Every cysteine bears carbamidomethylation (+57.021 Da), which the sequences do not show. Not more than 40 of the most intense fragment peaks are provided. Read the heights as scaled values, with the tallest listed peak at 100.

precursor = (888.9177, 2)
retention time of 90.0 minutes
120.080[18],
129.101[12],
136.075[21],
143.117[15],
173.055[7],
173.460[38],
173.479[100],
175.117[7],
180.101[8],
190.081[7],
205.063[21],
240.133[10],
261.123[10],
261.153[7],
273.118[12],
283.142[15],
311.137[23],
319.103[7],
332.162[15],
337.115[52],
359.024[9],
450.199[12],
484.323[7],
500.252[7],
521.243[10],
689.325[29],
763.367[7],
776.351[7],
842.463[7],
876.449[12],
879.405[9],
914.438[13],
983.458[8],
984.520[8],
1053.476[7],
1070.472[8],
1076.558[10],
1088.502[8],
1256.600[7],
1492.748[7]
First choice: YFATFGNLSSPAAIM[+15.9949]GN (almost certain)
Molecular formula: C80H117N19O25S
Monoisotopic mass: 1775.8189 Da
Mass error: +1.1 ppm
Intensity explained: 50%
Backbone bonds with an ion: 8 of 16
Protein match: Hemoglobin subunit beta-like protein (ROHU_017594, A0A498MT06)
Residues: 42-58
Measured neutral mass: 1775.821 Da
Specificity: one end was not made by the enzyme
Residues the ladder does not order: Y1-F2, A3-L8, P11-A12, G16-N17
Peak identities: y3+ (337.115) | y7+ (689.325) | b2+ (311.137) | immonium Y (136.075) | immonium F (120.080) | int AIM[+15.9949] (332.162) | a2+ (283.142) | b8+ (914.438) | y4+ (450.199) | y3-CH4SO+ (273.118) | y5+ (521.243) | int PAA (240.133) | b10-H2O+ (1070.472) | b9-H2O+ (983.458) | b10+ (1088.502) | int PAAIM[+15.9949] (500.252) | y2+ (190.081) | y3-H2O+ (319.103) | y8+ (776.351) | y2-NH3+ (173.055) | b12+ (1256.600)

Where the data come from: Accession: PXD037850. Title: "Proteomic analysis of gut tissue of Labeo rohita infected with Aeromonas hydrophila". This one is from Labeo rohita. The sample: material: intestine tissue; treatment: vehicle (PBS injection); time: 48 hours post infection. The digestion used trypsin. The peptide ions were fragmented by HCD; the mass spectrometer was Orbitrap Fusion.